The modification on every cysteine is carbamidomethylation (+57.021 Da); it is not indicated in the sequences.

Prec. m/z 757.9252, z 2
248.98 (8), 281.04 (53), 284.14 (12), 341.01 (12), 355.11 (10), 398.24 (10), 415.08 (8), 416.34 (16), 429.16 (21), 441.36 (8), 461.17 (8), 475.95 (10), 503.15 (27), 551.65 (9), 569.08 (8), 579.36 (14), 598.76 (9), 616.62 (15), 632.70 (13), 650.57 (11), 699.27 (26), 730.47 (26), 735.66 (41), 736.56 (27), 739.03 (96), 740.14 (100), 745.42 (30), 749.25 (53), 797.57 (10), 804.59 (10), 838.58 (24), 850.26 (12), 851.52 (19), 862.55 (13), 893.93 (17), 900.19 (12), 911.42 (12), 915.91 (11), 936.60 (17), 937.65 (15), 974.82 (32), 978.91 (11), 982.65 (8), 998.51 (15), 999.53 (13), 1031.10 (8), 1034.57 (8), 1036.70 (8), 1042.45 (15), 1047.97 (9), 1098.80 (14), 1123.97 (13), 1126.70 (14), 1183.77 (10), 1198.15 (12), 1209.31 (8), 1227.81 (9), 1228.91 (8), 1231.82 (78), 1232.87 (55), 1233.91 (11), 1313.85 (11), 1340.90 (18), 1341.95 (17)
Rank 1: unassigned

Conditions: In terms of species, the sample is from Populus tremula x Populus alba. Sample conditions: strain: INRA 717-1B4; material: leaf; extract: chitin bead affinity pull-down, SDS-PAGE gel slice in-gel tryptic digest. Protein digestion was performed with trypsin. Instrument = LTQ Orbitrap Velos. The fragment scans are low resolution (about ±0.5 m/z).